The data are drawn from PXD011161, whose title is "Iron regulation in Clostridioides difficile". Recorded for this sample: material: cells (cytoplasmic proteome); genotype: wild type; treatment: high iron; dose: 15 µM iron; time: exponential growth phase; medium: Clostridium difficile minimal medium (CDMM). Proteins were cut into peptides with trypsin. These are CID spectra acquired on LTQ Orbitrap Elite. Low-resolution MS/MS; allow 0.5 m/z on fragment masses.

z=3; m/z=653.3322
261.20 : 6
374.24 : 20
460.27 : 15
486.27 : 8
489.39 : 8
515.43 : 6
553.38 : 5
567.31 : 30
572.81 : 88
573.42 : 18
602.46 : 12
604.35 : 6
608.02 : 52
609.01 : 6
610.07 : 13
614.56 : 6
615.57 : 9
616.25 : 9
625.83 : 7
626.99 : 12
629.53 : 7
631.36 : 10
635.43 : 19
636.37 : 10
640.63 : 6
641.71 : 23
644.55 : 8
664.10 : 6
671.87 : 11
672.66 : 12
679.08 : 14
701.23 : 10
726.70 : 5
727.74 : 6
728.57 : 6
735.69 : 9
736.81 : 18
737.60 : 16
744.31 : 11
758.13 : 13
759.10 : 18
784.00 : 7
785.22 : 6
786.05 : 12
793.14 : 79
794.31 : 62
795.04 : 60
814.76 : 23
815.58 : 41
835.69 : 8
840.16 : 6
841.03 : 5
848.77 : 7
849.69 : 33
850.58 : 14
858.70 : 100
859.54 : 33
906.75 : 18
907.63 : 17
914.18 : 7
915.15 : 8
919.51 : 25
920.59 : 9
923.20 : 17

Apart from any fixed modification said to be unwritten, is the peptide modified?
None.

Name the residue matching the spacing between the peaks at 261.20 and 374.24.
The spacing of 113.04 matches leucine or isoleucine (L/I), whose residue mass is 113.08.

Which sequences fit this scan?
LEKDEEERNNVIDINK - 0.99

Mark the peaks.
261.20 y2, 374.24 y3, 486.27 b4, 489.39 y4, 515.43 b8++, 602.46 y5, 608.02 y10++, 629.53 b10++, 672.66 y11++, 679.08 b11++, 701.23 y6, 735.69 b12++, 736.81 y12++, 744.31 b6, 784.00 b13-H2O++, 793.14 b13++, 815.58 y7, 849.69 b14++, 858.70 y14++, 906.75 b15++, 923.20 y15++